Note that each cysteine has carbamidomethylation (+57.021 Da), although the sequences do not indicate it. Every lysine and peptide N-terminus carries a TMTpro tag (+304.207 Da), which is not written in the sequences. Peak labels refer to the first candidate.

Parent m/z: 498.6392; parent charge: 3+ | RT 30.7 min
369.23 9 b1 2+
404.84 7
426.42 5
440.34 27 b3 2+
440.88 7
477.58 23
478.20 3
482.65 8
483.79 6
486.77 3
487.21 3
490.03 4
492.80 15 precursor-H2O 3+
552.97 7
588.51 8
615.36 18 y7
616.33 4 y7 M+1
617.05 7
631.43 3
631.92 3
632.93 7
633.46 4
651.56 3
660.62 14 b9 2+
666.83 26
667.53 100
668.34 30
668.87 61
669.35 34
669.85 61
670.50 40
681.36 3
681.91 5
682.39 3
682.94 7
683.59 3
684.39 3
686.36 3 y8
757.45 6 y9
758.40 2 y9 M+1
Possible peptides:
1. KAAPGAAGSR	secure
Modifications: only the fixed ones
Molecular formula: C52[13C]14H114N16[15N]4O18
Theoretical neutral mass: 1492.8971 Da
Mass error: -0.9 ppm
Intensity explained: 17%
Bonds covered: 4 of 9
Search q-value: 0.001
Protein match: Histone H1.10 (H1-10, Q92522)
Residues: 146-155
Species: Homo sapiens
Neutral mass: 1492.896 Da
Residues the ladder does not order: P4-S9

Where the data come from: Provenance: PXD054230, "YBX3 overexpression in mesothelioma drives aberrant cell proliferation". Sample source (organism): Homo sapiens. Sample details: material: cultured cells; mixed conditions: mesothelioma patient-derived cell lines 7T, 8T, 13T and healthy primary control cells. Cleaved with trypsin. The spectra come from Orbitrap Fusion Lumos, and fragmentation was by CID. Low-resolution MS/MS; allow 0.5 m/z on fragment masses.